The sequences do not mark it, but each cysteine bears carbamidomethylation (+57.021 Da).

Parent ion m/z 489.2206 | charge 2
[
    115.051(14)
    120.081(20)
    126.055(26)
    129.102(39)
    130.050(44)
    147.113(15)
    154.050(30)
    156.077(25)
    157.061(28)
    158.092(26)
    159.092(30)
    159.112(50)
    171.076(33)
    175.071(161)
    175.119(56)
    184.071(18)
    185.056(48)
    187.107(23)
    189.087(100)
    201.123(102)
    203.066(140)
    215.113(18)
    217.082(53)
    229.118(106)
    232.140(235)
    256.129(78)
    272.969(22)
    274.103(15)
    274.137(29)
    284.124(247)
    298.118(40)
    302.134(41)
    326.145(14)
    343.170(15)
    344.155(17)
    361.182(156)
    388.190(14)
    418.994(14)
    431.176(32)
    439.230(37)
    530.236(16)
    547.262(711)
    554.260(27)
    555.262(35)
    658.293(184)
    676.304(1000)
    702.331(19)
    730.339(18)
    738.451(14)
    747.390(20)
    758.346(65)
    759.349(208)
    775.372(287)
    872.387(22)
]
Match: DSVEWEGR
ID confidence: 99%
PTMs: none
Mass error: +1.7 ppm
Intensity explained: 79%
Cleavages seen: 6 of 7
Source protein: Elongator complex protein 5 (ELP5, Q8TE02)
Protein's organism: Homo sapiens
Precursor neutral mass: 976.427 Da
Order not shown by the fragments: D1-S2
Annotation:
[
    115.051(14) <none>
    120.081(20) <none>
    126.055(26) <none>
    129.102(39) <none>
    130.050(44) <none>
    147.113(15) <none>
    154.050(30) <none>
    156.077(25) <none>
    157.061(28) <none>
    158.092(26) <y1-NH3>
    159.092(30) <Imm-W>
    159.112(50) <SV-CO internal>
    171.076(33) <none>
    175.071(161) <a2>
    175.119(56) <y1>
    184.071(18) <none>
    185.056(48) <b2-H2O>
    187.107(23) <SV internal>
    189.087(100) <none>
    201.123(102) <VE-CO internal>
    203.066(140) <b2>
    215.113(18) <y2-NH3>
    217.082(53) <none>
    229.118(106) <VE internal>
    232.140(235) <y2>
    256.129(78) <none>
    272.969(22) <none>
    274.103(15) <none>
    274.137(29) <y4²⁺>
    284.124(247) <b3-H2O>
    298.118(40) <none>
    302.134(41) <b3>
    326.145(14) <none>
    343.170(15) <y3-H2O>
    344.155(17) <y3-NH3>
    361.182(156) <y3>
    388.190(14) <y6²⁺>
    418.994(14) <none>
    431.176(32) <b4>
    439.230(37) <none>
    530.236(16) <y4-NH3>
    547.262(711) <y4>
    554.260(27) <none>
    555.262(35) <none>
    658.293(184) <y5-H2O>
    676.304(1000) <y5>
    702.331(19) <none>
    730.339(18) <none>
    738.451(14) <none>
    747.390(20) <none>
    758.346(65) <y6-NH3>
    759.349(208) <none>
    775.372(287) <y6>
    872.387(22) <none>
]

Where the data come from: The sample was obtained from Homo sapiens. For digestion, trypsin was used. Fragmentation: HCD.